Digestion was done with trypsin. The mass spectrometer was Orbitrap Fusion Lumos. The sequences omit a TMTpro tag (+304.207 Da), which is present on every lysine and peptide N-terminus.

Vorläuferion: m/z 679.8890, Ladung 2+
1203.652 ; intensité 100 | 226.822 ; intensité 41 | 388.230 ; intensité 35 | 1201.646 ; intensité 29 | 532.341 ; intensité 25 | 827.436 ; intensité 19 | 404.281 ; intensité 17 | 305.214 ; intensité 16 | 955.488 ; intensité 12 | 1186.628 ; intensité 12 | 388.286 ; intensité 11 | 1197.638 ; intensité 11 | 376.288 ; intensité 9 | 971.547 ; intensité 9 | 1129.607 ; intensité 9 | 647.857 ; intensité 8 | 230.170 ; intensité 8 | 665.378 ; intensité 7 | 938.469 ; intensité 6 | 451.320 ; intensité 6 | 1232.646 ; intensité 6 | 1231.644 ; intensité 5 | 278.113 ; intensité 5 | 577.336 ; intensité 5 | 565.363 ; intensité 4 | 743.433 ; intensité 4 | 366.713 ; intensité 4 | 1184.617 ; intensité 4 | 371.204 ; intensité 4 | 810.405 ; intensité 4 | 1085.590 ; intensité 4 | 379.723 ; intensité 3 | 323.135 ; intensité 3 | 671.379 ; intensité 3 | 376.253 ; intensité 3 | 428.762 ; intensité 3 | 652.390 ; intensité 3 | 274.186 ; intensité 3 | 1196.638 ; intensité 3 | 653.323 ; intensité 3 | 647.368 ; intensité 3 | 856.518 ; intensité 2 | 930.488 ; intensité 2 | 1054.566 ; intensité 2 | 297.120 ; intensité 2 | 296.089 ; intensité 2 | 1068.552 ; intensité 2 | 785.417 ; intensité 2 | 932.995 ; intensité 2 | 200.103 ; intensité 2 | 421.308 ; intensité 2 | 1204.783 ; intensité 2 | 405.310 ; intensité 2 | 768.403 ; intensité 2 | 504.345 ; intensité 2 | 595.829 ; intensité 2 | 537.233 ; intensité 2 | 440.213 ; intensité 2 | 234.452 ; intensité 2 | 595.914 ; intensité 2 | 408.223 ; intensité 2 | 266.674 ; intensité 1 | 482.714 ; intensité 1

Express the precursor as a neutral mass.
1357.763 Da, i.e. (m/z − 1.00728) × 2.

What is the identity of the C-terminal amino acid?
Arginine (R)

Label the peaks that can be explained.
ion	m/z
y2	274.186
cleaved tag	305.214
y3-17	371.204
a1	376.288
y3	388.230
b1	404.281
internal PNLD	440.213
a2	504.345
b2	532.341
internal PNLDNV	653.323
prec-17^2	671.379
b4	743.433
y7-17	810.405
y7	827.436
b5	856.518
y8-17	938.469
y8	955.488
b6	971.547
b7	1085.590

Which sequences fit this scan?
VQPNLDNVR [99%]

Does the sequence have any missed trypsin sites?
None present.

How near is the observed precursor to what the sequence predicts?
The error is -0.3 ppm, given a calculated m/z of 679.8892.

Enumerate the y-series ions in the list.
y2, y3, y7 and y8.

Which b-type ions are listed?
b1, b2, b4, b5, b6 and b7.